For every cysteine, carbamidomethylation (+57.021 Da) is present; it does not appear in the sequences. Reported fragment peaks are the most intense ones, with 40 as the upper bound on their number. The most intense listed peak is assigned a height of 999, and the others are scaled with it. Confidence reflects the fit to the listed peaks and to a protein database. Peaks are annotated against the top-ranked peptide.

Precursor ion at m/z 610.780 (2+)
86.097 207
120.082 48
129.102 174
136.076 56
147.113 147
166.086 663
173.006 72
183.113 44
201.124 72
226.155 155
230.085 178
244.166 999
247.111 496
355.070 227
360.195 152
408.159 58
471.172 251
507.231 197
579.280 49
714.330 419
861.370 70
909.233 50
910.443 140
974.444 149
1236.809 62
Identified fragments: 147.113: y1 +K, 244.166: y2 +P, 714.330: y6, 861.370: y7 +M(+15.99), 974.444: y8 +L, 247.111: b2 +VM(+15.99), 360.195: b3 +L, 507.231: b4 +M(+15.99), 129.102: y1-H2O, 226.155: y2-H2O, 183.113: b2-CH4SO, 408.159: int M(+15.99)LM(+15.99), 471.172: int PEED, 86.097: L/I immonium
Candidate sequences:
* VM(+15.99)LM(+15.99)PEEDPK | 0.99
Formula: C51H85N11O19S2
Calculated mass: 1219.5465 Da
Explained intensity: 68%
Backbone bonds with an ion: 5 of 9
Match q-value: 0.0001
Residues whose order the peaks leave open: V1-M2, P5-D8

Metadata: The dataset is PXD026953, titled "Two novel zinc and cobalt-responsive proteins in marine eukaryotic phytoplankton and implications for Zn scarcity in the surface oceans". Protein digestion was performed with trypsin. These spectra were measured on Q Exactive.